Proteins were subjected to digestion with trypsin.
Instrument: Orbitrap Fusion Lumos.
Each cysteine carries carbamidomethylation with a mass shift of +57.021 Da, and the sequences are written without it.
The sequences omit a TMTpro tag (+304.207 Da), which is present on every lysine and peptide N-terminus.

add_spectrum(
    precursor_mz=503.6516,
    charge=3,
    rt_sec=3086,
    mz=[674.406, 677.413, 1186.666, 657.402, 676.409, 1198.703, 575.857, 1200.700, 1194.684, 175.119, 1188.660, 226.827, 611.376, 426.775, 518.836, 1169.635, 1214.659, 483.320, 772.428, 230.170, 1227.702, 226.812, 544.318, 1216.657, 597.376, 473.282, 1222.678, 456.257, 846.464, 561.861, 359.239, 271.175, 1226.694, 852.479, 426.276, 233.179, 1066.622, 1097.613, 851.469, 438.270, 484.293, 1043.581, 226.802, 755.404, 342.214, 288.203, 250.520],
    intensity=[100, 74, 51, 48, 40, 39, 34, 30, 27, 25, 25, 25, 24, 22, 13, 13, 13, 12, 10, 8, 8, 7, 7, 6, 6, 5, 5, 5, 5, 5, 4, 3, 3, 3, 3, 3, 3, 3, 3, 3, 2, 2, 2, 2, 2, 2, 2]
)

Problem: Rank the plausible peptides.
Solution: KDLANAIR [secure]

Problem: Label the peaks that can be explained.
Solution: 175.119 y1; 271.175 y2-17; 288.203 y2; 342.214 y3-17; 359.239 y3; 426.775 b2(2+); 456.257 y4-17; 473.282 y4; 483.320 b3(2+); 518.836 b4(2+); 544.318 y5; 575.857 b5(2+); 611.376 b6(2+); 657.402 y6; 755.404 y7-17; 772.428 y7

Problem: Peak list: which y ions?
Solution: y1, y2, y3, y4, y5, y6 and y7.

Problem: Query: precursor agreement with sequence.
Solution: Since the calculated m/z is 503.6517, the error works out to -0.1 ppm.